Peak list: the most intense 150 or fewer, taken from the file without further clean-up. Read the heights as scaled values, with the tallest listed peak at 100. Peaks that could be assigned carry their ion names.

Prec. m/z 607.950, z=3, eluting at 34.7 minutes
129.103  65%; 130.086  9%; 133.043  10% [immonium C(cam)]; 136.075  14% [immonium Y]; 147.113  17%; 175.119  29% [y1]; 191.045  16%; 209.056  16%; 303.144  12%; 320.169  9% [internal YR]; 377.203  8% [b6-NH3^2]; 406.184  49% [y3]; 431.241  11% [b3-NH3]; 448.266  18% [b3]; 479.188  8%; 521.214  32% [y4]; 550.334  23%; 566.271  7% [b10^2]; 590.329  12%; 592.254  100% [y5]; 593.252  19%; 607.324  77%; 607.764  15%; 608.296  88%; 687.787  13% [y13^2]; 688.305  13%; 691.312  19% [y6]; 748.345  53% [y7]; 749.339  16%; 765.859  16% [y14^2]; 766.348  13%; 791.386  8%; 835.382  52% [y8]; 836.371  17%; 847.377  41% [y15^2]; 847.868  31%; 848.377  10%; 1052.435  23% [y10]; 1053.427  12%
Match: KYRPPQGC[+57.0215]SGVADC[+57.0215]AR
Confidence: 99%
Modifications: carbamidomethylation on C8 and carbamidomethylation on C14
Formula: C74H120N26O24S2
Explained intensity: 50%
Cleavages seen: 11 of 15
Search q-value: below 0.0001
Taxon: Rattus norvegicus
Observed mass: 1820.828 Da
Residues the ladder does not order: P4-Q6, G7-C8, C14-A15

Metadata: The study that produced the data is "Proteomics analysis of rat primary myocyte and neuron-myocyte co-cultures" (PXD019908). Origin (species): Rattus norvegicus. The protease here was trypsin. Measurements were performed with Q Exactive as the instrument.